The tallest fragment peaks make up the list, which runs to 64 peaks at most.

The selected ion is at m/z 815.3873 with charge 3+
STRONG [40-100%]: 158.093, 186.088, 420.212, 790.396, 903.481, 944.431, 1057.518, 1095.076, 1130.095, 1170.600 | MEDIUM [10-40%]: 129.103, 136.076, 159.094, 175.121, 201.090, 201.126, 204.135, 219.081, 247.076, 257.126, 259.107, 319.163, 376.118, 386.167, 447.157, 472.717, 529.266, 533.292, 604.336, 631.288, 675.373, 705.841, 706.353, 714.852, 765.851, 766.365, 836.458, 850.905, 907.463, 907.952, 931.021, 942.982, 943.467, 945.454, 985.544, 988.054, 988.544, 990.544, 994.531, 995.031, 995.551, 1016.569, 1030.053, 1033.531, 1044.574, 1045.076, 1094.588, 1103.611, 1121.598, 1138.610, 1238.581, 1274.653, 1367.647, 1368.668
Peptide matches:
#1 DMEALAIGLYEGTDEHFLTYR 90%
Mods: none | Monoisotopic mass: 2443.1366 Da | Precursor mass error: +1.4 ppm | Intensity explained: 20% | Bonds covered: 10 of 20 | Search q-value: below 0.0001 | Order not fixed by the main ion series: D1-M2, L5-A6, G8-L9, G12-E15, H16-Y20
Annotated peaks: [(158.093, "y1-NH3"), (219.081, "a2"), (447.157, "b4"), (1238.581, "y10"), (850.905, "y14^2"), (376.118, "b3"), (247.076, "b2"), (765.851, "y12^2"), (136.076, "imm. Y"), (1367.647, "y11"), (159.094, "y1-NH3 13C"), (175.121, "y1"), (631.288, "b6"), (836.458, "y6")]
Likely co-fragmented peptide: NAAEAAMREIIGNSLIDAALTDGK [z=3] - b2 186.088, y2 204.135, b3 257.126, y3 319.163, b4 386.167, y4 420.212, y5 533.292, y6 604.336, y7 675.373, y8 790.396, y9 903.481, b9 944.431, y10 1016.569, b10 1057.518, b11 1170.600

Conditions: The study's record names Nitratidesulfovibrio vulgaris str. Hildenborough and Methanococcus maripaludis S2. Recorded for this sample: material: whole cells; medium: CCMA medium, anaerobic, 37 °C; time: stationary phase. Protease: trypsin. Instrument used: Orbitrap Exploris 480. Fragmentation used: HCD.